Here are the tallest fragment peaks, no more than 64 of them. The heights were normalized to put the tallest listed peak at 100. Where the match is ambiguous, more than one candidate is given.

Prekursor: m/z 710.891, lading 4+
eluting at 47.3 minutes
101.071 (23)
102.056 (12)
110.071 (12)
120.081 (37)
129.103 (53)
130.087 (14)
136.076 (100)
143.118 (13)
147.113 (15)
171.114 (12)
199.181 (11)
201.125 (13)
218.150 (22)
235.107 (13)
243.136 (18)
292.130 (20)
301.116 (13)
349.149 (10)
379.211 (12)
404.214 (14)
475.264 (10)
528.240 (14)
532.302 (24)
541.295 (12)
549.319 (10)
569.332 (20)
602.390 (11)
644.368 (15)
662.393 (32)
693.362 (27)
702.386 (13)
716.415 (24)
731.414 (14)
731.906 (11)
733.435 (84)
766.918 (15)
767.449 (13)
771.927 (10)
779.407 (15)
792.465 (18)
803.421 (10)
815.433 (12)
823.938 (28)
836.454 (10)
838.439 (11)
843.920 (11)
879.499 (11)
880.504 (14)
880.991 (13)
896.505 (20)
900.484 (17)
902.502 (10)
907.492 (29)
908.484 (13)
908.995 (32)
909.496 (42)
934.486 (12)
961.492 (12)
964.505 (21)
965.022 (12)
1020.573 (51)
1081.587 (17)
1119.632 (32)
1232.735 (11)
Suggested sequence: QHLLGLAYQGLNADNLVIDFIKAN[Deamidated]AK (98%)
Matched intensity: 74%
Backbone bonds with an ion: 19 of 25
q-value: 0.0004
Neutral mass: 2839.535 Da
Identified fragments: 136.076 = imm(Y) | 733.435 = b7 | 129.103 = y1-H2O | 1020.573 = y9 | 909.496 = y17^2+ 13C | 120.081 = imm(F) | 1119.632 = y10 | 662.393 = b6 | 908.995 = y17^2+ | 907.492 = y8 | 823.938 = y15^2+ | 716.415 = b7-NH3 | 532.302 = y5 | 101.071 = a1 | 218.150 = y2 | 964.505 = y18-NH3^2+ | 896.505 = b8 | 292.130 = YQ internal | 792.465 = y7 | 1081.587 = b10 | 900.484 = y17-NH3^2+ | 766.918 = y14^2+ | 147.113 = y1 | 404.214 = y4 | 130.087 = y1-NH3 | 731.414 = y13^2+ | 143.118 = LG-CO internal | 301.116 = NAD internal | 235.107 = AY internal | 201.125 = y2-NH3 | 171.114 = LG internal | 379.211 = b3 | 815.433 = y15-NH3^2+ | 541.295 = b10^2+ | 110.071 = imm(H) | 1232.735 = y11 | 475.264 = b4-NH3 | 349.149 = YQG internal | 549.319 = b5

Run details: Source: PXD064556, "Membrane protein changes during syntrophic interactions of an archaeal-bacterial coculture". The study's record names Nitratidesulfovibrio vulgaris str. Hildenborough and Methanococcus maripaludis S2. Sample details: treatment: monoculture; material: whole cells; medium: CCMA medium, anaerobic, 37 °C; time: stationary phase. The proteins were cleaved with trypsin. These are HCD spectra acquired on Orbitrap Exploris 480.